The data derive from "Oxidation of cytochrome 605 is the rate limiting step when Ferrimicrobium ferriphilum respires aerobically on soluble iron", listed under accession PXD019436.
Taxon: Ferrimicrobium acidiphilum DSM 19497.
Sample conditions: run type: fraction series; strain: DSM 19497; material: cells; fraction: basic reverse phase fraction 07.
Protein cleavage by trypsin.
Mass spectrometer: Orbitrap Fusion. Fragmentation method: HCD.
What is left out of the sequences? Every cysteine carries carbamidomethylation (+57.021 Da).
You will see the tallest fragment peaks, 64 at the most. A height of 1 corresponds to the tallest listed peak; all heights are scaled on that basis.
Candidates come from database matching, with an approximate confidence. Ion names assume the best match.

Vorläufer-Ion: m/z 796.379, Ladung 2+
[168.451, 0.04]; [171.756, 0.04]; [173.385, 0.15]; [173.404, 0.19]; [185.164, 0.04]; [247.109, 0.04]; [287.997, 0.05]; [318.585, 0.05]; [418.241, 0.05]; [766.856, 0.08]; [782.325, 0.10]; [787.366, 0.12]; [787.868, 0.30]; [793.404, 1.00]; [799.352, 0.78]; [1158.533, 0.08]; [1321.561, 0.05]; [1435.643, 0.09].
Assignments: 793.40 y6; 1435.64 y12; 799.35 b7; 1158.53 b10 +PYV; 1321.56 y11-NH3; 782.33 b7-NH3; 787.37 parent-H2O²⁺; 787.87 parent-NH3²⁺
Best candidate: RPNANMDPYVVCR (confidence 90%)
Calculated monoisotopic mass: 1590.7395 Da
Intensity explained: 78%
Protein match: Glutamine synthetase (glnII, A0A0D8FUH5)
Protein positions: 309-321
Organism: Ferrimicrobium acidiphilum